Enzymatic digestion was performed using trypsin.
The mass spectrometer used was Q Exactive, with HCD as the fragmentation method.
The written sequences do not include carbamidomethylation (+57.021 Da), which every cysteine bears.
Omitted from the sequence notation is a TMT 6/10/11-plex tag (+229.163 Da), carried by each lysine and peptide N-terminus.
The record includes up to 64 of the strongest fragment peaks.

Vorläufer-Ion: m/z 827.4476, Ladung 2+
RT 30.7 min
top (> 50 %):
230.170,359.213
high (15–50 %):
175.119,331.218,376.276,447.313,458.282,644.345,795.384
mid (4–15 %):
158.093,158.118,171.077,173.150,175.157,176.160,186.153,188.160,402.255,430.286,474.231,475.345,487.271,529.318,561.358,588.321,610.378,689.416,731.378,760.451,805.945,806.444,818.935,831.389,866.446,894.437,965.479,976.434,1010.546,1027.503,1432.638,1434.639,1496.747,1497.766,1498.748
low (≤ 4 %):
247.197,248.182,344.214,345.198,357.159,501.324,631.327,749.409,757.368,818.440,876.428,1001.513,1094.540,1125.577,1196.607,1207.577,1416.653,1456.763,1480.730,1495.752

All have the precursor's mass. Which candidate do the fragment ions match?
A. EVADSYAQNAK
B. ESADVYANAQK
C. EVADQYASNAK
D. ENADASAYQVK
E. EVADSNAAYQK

A: EVADSYAQNAK. Matched b and y fragment ions: 16 for A, 7 for B, 11 for C, 3 for D and 9 for E.

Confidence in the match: almost certain
Marked peaks: {"230.170": "intact tag", "359.213": "b1", "644.345": "b4", "376.276": "y1", "331.218": "a1", "458.282": "b2", "447.313": "y2", "818.935": "prec-17^2+", "1010.546": "y7", "561.358": "y3", "529.318": "b3", "894.437": "b6", "430.286": "a2", "760.451": "y5", "731.378": "b5", "689.416": "y4", "965.479": "b7", "866.446": "a6", "501.324": "a3", "1207.577": "b9", "1125.577": "y8", "818.440": "prec-18^2+", "1196.607": "y9", "876.428": "b6-18"}